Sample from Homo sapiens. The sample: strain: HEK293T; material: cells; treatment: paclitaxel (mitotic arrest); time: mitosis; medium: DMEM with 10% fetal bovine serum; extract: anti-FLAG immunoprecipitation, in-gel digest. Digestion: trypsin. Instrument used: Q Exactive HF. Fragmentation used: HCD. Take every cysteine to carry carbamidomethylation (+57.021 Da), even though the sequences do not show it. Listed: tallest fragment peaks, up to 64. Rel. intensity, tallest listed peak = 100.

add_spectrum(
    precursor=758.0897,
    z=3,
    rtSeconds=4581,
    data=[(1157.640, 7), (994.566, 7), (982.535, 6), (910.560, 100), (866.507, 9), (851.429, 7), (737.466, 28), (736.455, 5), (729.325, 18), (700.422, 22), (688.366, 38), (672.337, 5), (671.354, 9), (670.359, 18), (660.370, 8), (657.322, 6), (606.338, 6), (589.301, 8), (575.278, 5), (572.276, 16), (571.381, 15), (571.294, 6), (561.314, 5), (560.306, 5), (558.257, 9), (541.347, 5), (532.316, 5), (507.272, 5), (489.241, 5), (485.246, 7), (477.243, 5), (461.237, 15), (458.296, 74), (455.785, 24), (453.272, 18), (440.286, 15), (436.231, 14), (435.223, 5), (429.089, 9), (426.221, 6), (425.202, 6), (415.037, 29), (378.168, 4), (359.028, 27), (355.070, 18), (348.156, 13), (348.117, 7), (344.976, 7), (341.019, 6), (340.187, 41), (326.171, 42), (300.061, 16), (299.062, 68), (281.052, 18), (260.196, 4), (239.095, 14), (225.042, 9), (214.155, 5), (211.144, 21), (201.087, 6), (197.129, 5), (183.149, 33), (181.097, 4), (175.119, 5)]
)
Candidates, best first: {"QLAEFVPLDYSVPIEIPTIK": "90%"}
PTMs: none; Precursor mass error: +3.1 ppm; Matched intensity: 49%; Bond coverage: 7 of 19; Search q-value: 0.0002; Protein match: Large ribosomal subunit protein mL65 (MRPS30, Q9NP92); Taxon: Homo sapiens; Residues the ladder does not order: Q1-F5, P7-V12, P13-I14, P17-T18, I19-K20
Assignments: y8 at 910.560 | y4 at 458.296 | internal-PLD at 326.171 | internal-PIE at 340.187 | b6 at 688.366 | y8++ at 455.785 | y6 at 700.422 | internal-PIEI at 453.272 | b6-H2O at 670.359 | b5-NH3 at 572.276 | internal-LAEF at 461.237 | y4-H2O at 440.286 | y5 at 571.381 | internal-AEF at 348.156 | b5 at 589.301 | a6 at 660.370 | b5-H2O at 571.294 | b4-NH3 at 425.202 | a2 at 214.155 | y2 at 260.196